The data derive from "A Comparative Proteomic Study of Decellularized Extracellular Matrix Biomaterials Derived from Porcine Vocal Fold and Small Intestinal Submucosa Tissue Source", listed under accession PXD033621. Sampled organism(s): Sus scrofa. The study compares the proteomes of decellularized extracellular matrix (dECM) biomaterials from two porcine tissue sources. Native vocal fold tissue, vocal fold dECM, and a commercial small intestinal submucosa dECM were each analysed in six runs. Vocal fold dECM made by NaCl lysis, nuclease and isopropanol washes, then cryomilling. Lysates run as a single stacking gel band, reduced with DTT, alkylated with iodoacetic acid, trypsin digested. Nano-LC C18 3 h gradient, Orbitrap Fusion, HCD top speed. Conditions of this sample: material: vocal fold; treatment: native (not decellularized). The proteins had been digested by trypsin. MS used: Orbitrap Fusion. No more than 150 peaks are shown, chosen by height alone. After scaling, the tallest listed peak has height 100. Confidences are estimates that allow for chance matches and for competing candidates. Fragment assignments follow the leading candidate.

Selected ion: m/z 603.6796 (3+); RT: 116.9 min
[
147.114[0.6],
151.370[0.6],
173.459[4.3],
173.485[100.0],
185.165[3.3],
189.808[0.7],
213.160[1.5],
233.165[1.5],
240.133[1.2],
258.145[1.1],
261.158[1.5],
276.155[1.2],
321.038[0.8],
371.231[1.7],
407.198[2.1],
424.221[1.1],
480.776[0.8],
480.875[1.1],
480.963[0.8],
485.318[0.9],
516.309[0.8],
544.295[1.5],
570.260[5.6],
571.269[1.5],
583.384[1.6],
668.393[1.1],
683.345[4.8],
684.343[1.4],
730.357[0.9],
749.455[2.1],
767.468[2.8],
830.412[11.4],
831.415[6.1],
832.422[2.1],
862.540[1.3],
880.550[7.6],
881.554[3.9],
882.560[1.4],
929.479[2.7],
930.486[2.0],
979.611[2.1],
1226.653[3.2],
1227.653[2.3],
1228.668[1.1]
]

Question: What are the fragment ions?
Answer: 147.114: y1 +K | 276.155: y2 +E | 407.198: y3 +M | 570.260: y4 +Y | 683.345: y5 +L | 830.412: y6 +F | 929.479: y7 +V | 1226.653: y10 +PSL | 213.160: b2 +VL | 583.384: b5 +EKL | 767.468: b7 +PS | 880.550: b8 +L | 979.611: b9 +V | 258.145: y2-H2O | 749.455: b7-H2O | 862.540: b8-H2O | 185.165: a2 | 371.231: int(LEK) | 424.221: int(FLY) | 684.343: y5 M+1 | 831.415: y6 M+1 | 832.422: y6 M+2 | 881.554: b8 M+1 | 882.560: b8 M+2 | 930.486: y7 M+1 | 1227.653: y10 M+1

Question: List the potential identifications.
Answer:
1. VLEKLPSLVFLYMEK (prob. 99%)

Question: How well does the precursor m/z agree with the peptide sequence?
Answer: Taking 603.6792 as the calculated m/z, the error equals +0.7 ppm.

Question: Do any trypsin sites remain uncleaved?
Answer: 1, after K4.

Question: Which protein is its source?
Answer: Proline and arginine rich end leucine rich repeat protein (PRELP, A0A8D0N186), residues 187 to 201.

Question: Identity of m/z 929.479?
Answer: m/z 929.479, ion y7, the last 7 residues (VFLYMEK), charge 1+.